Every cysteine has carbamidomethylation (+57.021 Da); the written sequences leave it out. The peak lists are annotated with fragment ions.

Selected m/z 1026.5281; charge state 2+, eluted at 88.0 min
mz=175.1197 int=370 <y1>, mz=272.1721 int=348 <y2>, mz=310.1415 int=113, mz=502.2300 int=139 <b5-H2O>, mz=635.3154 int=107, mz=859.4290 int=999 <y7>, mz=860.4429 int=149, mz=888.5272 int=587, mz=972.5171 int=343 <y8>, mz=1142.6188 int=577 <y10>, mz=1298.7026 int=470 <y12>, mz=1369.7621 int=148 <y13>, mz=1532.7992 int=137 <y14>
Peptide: EFTAAYAGVGILPPTYEPR
Probability correct: 0.90
Close rivals: none found
Monoisotopic mass: 2051.0364 Da; Precursor error: +2.6 ppm; Explained intensity: 79%; Cleavages seen: 8 of 18; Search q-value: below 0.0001; Precursor neutral mass: 2051.042 Da; Residues whose order the peaks leave open: E1-A5, G8-V9, G10-I11, P13-E17

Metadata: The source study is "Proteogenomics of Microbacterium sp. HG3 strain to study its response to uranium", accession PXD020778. The sample comes from Microbacterium sp. The sample: strain: HG3. Protein cleavage by trypsin. Recorded on Q Exactive HF.